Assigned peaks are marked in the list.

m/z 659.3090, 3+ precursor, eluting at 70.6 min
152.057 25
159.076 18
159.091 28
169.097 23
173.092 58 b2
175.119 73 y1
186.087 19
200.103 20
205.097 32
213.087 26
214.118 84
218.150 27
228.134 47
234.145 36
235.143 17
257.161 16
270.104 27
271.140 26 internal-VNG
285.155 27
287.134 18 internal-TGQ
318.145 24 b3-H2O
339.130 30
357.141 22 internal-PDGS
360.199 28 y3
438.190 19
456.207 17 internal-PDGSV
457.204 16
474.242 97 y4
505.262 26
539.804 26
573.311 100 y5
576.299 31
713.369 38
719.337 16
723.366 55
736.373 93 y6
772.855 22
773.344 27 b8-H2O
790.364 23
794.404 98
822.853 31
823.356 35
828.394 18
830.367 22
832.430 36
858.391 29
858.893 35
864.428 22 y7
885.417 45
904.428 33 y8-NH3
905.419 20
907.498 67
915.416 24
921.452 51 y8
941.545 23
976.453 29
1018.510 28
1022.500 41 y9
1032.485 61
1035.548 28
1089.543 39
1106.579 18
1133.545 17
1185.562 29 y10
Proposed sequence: ATYPDGSVYTGQYVNGQR (confident)
Modifications: none; Error: -1.0 ppm; Share of listed intensity explained: 34%; Backbone bonds with an ion: 10 of 17; Taxon: Ruegeria pomeroyi; Order not shown by the fragments: A1-T2, Y3-V8, G16-Q17

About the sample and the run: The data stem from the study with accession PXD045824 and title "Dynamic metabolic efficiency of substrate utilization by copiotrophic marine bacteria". The study's record names Alteromonas macleodii and Ruegeria pomeroyi DSS-3. Experimental condition: strain: DSS-3; material: cells; medium: glucose + acetate. Enzyme used for proteolysis: trypsin. The instrument was Orbitrap Fusion.